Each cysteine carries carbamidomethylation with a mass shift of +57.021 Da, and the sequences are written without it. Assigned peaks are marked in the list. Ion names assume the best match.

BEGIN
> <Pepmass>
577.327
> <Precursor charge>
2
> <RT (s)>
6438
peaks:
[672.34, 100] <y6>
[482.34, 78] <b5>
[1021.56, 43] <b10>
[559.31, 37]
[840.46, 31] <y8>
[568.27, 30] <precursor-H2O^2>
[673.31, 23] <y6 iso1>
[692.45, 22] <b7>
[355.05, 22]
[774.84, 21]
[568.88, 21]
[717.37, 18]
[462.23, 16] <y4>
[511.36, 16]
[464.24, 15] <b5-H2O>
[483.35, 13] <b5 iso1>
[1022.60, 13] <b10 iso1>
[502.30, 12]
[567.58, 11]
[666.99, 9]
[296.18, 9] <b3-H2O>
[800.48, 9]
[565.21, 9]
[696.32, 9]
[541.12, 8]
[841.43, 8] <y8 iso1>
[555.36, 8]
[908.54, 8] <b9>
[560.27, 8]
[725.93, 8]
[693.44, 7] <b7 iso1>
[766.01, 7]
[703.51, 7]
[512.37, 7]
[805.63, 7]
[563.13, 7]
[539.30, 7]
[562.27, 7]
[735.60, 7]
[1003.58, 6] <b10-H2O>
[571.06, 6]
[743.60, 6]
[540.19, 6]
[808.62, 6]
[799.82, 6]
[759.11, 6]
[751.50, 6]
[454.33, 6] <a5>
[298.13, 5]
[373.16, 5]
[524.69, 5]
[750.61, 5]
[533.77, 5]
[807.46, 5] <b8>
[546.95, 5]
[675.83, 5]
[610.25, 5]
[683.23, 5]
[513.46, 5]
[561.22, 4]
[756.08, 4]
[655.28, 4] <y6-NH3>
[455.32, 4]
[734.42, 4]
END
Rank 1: VTLPAPLDTIN (0.99)
Mods: none
Chemical formula: C52H88N12O17
Explained intensity: 53%
Source protein: Lysosomal alpha-glucosidase (GAA, P10253)
Protein's organism: Homo sapiens
Neutral mass: 1152.639 Da
Peptide ends: one end was not made by the enzyme
Residues the ladder does not order: V1-L3, P4-A5, P6-L7

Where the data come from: The sample originates from Homo sapiens. Conditions of this sample: method: Orbitrap Fusion Lumos, chymotrypsin digest, CID. The enzyme used for digestion was chymotrypsin. The technique used to fragment the peptides was CID. Fragment tolerance: 0.5 m/z.